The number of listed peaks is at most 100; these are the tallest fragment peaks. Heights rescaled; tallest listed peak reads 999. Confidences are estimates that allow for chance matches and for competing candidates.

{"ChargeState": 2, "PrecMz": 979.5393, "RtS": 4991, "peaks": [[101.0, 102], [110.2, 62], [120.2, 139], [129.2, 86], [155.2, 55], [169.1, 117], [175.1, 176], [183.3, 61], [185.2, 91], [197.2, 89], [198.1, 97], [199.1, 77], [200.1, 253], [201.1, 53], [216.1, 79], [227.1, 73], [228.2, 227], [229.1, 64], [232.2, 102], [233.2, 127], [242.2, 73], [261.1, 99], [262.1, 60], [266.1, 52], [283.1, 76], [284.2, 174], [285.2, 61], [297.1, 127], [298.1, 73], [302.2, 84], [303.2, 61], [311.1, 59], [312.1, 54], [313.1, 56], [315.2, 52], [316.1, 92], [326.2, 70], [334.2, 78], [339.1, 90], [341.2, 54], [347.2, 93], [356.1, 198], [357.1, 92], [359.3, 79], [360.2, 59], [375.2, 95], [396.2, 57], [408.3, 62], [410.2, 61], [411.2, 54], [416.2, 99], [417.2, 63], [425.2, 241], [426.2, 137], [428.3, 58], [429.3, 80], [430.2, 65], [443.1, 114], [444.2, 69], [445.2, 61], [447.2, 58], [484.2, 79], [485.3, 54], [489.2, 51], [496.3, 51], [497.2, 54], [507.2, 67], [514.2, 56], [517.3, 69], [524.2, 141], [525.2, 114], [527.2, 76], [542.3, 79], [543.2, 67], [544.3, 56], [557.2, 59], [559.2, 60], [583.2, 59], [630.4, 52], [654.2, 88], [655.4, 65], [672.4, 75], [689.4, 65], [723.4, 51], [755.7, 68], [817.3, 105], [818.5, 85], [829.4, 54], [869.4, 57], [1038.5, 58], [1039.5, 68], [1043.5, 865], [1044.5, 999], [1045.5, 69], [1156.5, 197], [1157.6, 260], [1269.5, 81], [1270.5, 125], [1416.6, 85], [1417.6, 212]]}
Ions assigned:
y1 +R	175.1
y3 +LQ	416.2
y4 +T	517.3
y7 +TQA	817.3
y9 +PE	1043.5
y10 +L	1156.5
y11 +L	1269.5
y12 +F	1416.6
b2 +NL	228.2
b3 +Q	356.1
b4 +S	443.1
b5 +V	542.3
b6 +F	689.4
b3-NH3	339.1
b4-H2O	425.2
b5-H2O	524.2
b6-NH3	672.4
a2	200.1
a5	514.2
F immonium	120.2
Candidates, best first:
1) NLQSVFLLPETQATLQR (near certain)
Modified residues: none | Molecular formula: C87H144N24O27 | Error: +0.4 ppm | Matched intensity: 32% | Bonds covered: 11 of 16 | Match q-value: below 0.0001 | Measured neutral mass: 1957.064 Da | Order not fixed by the main ion series: N1-L2, P9-E10, T11-A13, L15-Q16

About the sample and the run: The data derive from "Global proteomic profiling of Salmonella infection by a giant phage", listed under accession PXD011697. Species of origin: Salmonella phage SPN3US. Experimental condition: material: cells; medium: M9CA medium with glucose. The enzyme used for digestion was trypsin. Spectrometer: Orbitrap Fusion Lumos. The fragment scans are low resolution (about ±0.5 m/z).